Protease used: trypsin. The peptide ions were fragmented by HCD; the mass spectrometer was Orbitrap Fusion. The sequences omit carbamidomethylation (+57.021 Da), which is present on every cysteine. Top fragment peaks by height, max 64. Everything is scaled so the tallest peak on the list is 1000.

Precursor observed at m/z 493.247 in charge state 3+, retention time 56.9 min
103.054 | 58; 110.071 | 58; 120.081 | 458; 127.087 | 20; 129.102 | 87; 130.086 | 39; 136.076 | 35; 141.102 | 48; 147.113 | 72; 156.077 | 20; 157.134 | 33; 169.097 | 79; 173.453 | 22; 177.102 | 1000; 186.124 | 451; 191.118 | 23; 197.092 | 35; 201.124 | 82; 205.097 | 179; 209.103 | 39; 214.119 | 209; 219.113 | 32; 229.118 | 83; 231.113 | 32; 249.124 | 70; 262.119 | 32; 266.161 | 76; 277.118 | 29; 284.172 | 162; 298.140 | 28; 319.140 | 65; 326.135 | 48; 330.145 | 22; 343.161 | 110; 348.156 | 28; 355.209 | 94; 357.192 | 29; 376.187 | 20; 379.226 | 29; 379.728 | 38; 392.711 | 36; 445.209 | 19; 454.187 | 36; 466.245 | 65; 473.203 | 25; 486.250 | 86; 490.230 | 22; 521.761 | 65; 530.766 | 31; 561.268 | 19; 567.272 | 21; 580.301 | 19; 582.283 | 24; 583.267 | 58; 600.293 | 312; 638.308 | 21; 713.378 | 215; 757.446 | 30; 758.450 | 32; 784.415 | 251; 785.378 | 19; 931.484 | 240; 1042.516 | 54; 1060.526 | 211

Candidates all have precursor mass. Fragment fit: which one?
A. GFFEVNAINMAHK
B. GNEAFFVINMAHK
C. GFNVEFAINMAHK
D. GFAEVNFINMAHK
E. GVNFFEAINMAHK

C, i.e. GFNVEFAINMAHK. Ion types: b and y; matched: 10 for A, 7 for B, 16 for C, 8 for D and 11 for E.

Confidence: 0.99
Marked peaks:
110.071  Imm-H
120.081  Imm-F
129.102  y1-H2O
130.086  y1-NH3
147.113  y1
177.102  a2
186.124  int NV-CO
191.118  int FA-CO
201.124  int VE-CO
205.097  b2
209.103  int AH
214.119  int NV
219.113  int FA
229.118  int VE
249.124  int EF-CO
262.119  int FN
266.161  y2-H2O
277.118  int EF
284.172  y2
319.140  b3
330.145  int EFA-H2O
343.161  int NVE
348.156  int EFA
355.209  y3
357.192  y6²⁺
376.187  int VEF
392.711  y7²⁺
454.187  int NMAH
466.245  y8²⁺
486.250  y4
490.230  int FNVE
521.761  y9-H2O²⁺
530.766  y9²⁺
580.301  y10²⁺
583.267  y5-NH3
600.293  y5
713.378  y6
784.415  y7
931.484  y8
1042.516  y9-H2O
1060.526  y9